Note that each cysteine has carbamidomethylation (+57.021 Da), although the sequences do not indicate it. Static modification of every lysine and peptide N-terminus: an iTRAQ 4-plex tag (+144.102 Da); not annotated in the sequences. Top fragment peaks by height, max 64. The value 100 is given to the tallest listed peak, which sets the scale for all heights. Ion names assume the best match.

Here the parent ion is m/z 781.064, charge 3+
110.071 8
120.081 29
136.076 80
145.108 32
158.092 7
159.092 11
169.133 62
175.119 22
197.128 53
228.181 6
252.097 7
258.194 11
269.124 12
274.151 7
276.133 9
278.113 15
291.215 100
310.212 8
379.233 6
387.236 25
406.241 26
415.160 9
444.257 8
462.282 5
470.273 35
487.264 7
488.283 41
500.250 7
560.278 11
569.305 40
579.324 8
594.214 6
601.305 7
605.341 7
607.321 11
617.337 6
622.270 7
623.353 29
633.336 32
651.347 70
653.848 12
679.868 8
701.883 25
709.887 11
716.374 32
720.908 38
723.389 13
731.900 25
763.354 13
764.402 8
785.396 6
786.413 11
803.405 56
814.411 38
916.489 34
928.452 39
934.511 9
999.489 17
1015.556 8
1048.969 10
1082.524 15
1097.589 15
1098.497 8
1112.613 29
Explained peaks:
120.081	immonium F
136.076	immonium Y
145.108	tag ion
169.133	int. PV-CO
197.128	int. PV
258.194	b1
278.113	int. YN
291.215	y1
310.212	int. PVI
387.236	b2
406.241	y2
470.273	b3-H2O
488.283	b3
569.305	y3
623.353	a4
633.336	b4-H2O
651.347	b4
716.374	y4
785.396	y5-H2O
786.413	a5
803.405	y5
814.411	b5
916.489	y6
928.452	b6
999.489	b7
1015.556	y7
1082.524	b8-H2O
1112.613	y8
Putative peptide: LETYYNATEPVISFYDK
Confidence in the match: 0.99
Calculated monoisotopic mass: 2340.1769 Da
Bonds covered: 15 of 16
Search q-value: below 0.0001
Measured neutral mass: 2340.170 Da

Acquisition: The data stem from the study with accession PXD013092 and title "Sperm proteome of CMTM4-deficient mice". Species: Mus musculus. Conditions of this sample: material: sperm; itraq mix: Cmtm4 knockout and wild type. The protein sample was treated with trypsin for digestion. Instrument of acquisition: Q Exactive.